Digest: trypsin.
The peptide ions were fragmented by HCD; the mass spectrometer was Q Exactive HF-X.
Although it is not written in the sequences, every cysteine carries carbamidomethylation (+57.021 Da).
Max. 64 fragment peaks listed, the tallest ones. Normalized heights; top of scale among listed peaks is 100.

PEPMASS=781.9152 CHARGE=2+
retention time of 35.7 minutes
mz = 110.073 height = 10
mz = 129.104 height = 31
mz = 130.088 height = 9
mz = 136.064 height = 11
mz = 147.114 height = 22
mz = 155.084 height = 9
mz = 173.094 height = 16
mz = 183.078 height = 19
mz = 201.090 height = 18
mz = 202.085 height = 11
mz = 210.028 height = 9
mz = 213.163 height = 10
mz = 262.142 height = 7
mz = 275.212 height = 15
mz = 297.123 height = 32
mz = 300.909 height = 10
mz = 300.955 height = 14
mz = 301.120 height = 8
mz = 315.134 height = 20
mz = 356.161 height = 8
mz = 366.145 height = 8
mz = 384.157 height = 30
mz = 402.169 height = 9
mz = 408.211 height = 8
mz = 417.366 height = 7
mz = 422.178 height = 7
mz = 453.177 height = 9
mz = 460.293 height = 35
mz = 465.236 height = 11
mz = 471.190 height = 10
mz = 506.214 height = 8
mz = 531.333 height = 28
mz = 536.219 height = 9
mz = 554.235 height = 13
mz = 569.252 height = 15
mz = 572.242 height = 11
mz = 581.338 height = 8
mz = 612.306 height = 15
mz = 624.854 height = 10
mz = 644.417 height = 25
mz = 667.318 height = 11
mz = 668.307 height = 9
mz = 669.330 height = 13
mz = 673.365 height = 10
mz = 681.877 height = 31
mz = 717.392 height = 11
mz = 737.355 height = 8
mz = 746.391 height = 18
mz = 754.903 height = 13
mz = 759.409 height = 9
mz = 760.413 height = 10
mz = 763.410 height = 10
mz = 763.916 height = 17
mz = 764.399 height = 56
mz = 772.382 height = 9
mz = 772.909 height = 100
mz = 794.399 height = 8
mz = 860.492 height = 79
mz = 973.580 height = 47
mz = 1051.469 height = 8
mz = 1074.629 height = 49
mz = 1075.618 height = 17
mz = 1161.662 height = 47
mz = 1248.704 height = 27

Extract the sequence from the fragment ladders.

From precursor m/z 781.9152 and charge 2+, the neutral mass comes to 1561.816 Da.

The y ladder begins at 19.018 (water plus a proton) and is read from the C-terminus:
y1 147.114: +128.096 = K
y2 275.212: +128.098 = K
y4 460.293: +185.081 = tentatively A + N, or G + Q, order unknown
y5 531.333: +71.040 = A
y6 644.417: +113.084 = L/I
y8 860.492: +216.075 = tentatively D + T, or E + S, order unknown
y9 973.580: +113.088 = L/I
y10 1074.629: +101.049 = T
y11 1161.662: +87.033 = S
y12 1248.704: +87.042 = S
Remainder from the last y ion to MH+: 314.12 = tentatively Q + W, order unknown

b series, N-terminal residue first, counted from a proton (1.007):
b2 201.090: +200.083 = tentatively A + E, order unknown
b3 315.134: +114.044 = N
b4 402.169: +87.035 = S

What the steps support is [200.083]NSSTL[216.075]LA[185.081]KK; they leave the rest open. L stands for leucine or isoleucine, which have the same mass.

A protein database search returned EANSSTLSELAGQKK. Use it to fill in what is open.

200.083 Da is EA, whose residues add up to 200.080.
216.075 Da is SE, whose residues add up to 216.075.
185.081 Da is GQ, whose residues add up to 185.080.
Whole peptide: calculated 1561.795 Da, measured 1561.816.

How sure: 0.99
Fragment assignments: 772.91 -> prec-18^2+ | 860.49 -> y8 | 1074.63 -> y10 | 1161.66 -> y11 | 973.58 -> y9 | 460.29 -> y4 | 297.12 -> b3-18 | 129.10 -> y1-18 | 681.88 -> y13^2+ | 384.16 -> b4-18 | 531.33 -> y5 | 1248.70 -> y12 | 644.42 -> y6 | 147.11 -> y1 | 315.13 -> b3 | 183.08 -> b2-18 | 201.09 -> b2 | 173.09 -> a2 | 275.21 -> y2 | 572.24 -> b6-18 | 202.09 -> int(NS) | 717.39 -> y14^2+ | 624.85 -> y12^2+ | 471.19 -> b5-18 | 673.37 -> y13-17^2+ | 130.09 -> y1-17 | 402.17 -> b4 | 581.34 -> y11^2+